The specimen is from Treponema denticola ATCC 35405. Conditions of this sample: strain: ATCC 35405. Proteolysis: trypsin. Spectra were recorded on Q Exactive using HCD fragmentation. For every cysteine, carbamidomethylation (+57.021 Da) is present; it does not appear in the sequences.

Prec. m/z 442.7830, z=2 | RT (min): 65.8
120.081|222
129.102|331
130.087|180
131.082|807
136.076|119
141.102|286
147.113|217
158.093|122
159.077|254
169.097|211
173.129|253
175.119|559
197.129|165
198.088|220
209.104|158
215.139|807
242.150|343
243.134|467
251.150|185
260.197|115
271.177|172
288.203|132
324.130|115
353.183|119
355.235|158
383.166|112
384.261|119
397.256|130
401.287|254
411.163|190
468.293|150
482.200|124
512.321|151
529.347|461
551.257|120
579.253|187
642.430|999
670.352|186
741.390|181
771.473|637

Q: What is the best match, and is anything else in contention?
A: IEIQLLR
Match probability: 99%

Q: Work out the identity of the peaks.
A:
642.430 y5
215.139 a2
771.473 y6
175.119 y1
243.134 b2
529.347 y4
242.150 internal-IQ
401.287 y3
271.177 y2-NH3
355.235 internal-IQL
512.321 y4-NH3
288.203 y2
158.093 y1-NH3
384.261 y3-NH3

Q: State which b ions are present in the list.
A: b2.